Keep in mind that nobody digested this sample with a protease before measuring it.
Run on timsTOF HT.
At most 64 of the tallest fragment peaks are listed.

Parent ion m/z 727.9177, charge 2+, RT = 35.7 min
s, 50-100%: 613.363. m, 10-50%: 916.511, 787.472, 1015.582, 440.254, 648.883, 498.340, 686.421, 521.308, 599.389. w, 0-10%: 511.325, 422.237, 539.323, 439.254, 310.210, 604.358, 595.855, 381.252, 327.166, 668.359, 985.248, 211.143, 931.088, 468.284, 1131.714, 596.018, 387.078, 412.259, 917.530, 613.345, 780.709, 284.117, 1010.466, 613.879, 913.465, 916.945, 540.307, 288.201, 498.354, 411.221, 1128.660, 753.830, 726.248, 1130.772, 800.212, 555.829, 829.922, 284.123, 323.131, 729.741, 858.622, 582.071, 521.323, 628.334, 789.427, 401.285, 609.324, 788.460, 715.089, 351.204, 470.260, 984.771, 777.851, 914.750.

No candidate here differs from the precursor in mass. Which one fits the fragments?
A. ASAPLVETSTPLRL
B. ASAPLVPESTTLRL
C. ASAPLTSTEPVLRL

Candidate A, ASAPLVETSTPLRL. Ion types: b and y; matched: 15 for A, 10 for B and 9 for C.

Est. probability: 99%
Interpreted peaks: 211.14 internal-PL; 288.20 y2; 310.21 internal-PLV; 327.17 b4; 381.25 internal-APLV; 401.29 y3; 412.26 a5; 422.24 b5-H2O; 439.25 internal-PLVE; 440.25 b5; 498.34 y4; 511.33 a6; 521.31 b6-H2O; 539.32 b6; 540.31 internal-PLVET; 555.83 y10-H2O^2; 599.39 y5; 604.36 y11-H2O^2; 613.36 y11^2; 648.88 y12^2; 668.36 b7; 686.42 y6; 787.47 y7; 916.51 y8; 1015.58 y9; 1128.66 y10